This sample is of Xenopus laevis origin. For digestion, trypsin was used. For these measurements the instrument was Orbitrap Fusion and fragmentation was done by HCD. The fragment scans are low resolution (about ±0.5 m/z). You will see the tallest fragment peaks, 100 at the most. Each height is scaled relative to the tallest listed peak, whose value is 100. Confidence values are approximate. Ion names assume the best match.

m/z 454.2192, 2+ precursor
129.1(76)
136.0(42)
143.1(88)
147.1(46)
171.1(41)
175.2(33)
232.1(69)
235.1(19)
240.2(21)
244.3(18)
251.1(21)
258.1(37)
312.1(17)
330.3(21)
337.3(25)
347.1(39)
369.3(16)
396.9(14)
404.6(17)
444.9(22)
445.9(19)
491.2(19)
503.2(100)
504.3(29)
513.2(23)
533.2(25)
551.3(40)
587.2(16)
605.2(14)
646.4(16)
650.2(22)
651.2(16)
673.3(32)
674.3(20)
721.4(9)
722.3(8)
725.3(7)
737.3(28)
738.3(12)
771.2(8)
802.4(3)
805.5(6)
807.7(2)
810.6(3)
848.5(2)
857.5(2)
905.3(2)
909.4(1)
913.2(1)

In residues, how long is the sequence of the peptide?
Length: 9 residues.

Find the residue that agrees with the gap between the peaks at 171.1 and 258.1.
The gap is 87.0, which matches serine (S), residue mass 87.0.

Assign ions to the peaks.
175.2	y1
232.1	y2
347.1	y3
503.2	y5
650.2	y6
737.3	y7
369.3	y7^2+
171.1	b2
258.1	b3
240.2	b3-H2O
143.1	a2
533.2	a6
504.3	y5 13C
738.3	y7 13C

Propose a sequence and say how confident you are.
GLSM(+15.99)GVDGR (confidence 99%)